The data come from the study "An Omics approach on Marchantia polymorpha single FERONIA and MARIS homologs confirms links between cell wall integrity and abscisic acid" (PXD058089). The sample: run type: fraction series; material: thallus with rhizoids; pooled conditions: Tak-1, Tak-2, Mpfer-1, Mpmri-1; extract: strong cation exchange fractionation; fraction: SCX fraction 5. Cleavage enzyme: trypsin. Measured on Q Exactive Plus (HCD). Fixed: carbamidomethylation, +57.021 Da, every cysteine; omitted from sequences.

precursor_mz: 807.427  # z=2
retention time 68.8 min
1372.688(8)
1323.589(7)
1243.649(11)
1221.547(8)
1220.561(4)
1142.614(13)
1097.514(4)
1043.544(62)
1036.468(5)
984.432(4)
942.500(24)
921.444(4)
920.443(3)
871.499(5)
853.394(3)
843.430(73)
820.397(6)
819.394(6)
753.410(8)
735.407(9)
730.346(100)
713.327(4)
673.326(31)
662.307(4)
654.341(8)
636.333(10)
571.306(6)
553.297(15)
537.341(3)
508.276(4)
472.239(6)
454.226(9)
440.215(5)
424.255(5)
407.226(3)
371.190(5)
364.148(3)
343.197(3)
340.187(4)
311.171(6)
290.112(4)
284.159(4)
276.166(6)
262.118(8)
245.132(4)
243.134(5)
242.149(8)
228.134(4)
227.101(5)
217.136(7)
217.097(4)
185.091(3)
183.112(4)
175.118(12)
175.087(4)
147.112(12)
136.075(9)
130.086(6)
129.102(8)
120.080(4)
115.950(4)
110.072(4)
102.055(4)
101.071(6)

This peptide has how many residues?
It has 16 residues.

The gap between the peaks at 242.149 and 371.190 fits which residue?
The two peaks differ by 129.041; this matches glutamate (E), residue mass 129.043.

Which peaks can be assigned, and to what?
- 101.071: a(2)
- 102.055: imm. E
- 175.118: y(1)
- 242.149: b(3)
- 243.134: int. IE
- 276.166: y(2)
- 343.197: a(4)
- 371.190: b(4)
- 454.226: b(5)-18
- 472.239: b(5)
- 553.297: b(6)-18
- 571.306: b(6)
- 654.341: b(7)-18
- 673.326: y(6)
- 713.327: y(7)-17
- 730.346: y(7)
- 753.410: b(8)-18
- 843.430: y(8)
- 942.500: y(9)
- 1043.544: y(10)
- 1142.614: y(11)
- 1243.649: y(12)
- 1372.688: y(13)

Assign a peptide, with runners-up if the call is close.
GAIETVTVLGPNGETR [almost certain, 99%]